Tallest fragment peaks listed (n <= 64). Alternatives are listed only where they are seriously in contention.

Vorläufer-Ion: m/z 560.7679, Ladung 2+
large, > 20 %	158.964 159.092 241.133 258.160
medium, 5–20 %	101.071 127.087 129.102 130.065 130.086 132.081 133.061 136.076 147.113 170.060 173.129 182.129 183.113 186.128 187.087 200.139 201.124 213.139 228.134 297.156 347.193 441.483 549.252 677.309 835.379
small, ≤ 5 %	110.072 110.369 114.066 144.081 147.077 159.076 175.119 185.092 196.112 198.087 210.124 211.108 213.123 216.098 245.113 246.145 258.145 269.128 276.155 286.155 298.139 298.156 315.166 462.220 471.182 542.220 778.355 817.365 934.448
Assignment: WVGTGASDAEK, confident
Mods: none
Formula: C48H73N13O18
Theoretical neutral mass: 1119.5197 Da
Precursor error: +1.4 ppm
Bonds covered: 9 of 10
Measured neutral mass: 1119.521 Da
Order not fixed by the main ion series: G5-A6
Fragment matches: 129.10 [y1-H2O], 130.09 [y1-NH3], 147.11 [y1], 159.09 [Imm-W], 198.09 [internal-GTG-H2O], 216.10 [internal-GTG], 258.15 [y2-H2O], 258.16 [a2], 276.16 [y2], 286.16 [b2], 315.17 [internal-VGTG], 347.19 [y3], 462.22 [y4], 549.25 [y5], 677.31 [y7], 778.36 [y8], 817.37 [y9-H2O], 835.38 [y9], 934.45 [y10]

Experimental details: Sample origin: Rattus norvegicus. Experimental condition: method: nanoLC-MS/MS, data-dependent acquisition, label-free. Digestion of the proteins employed trypsin.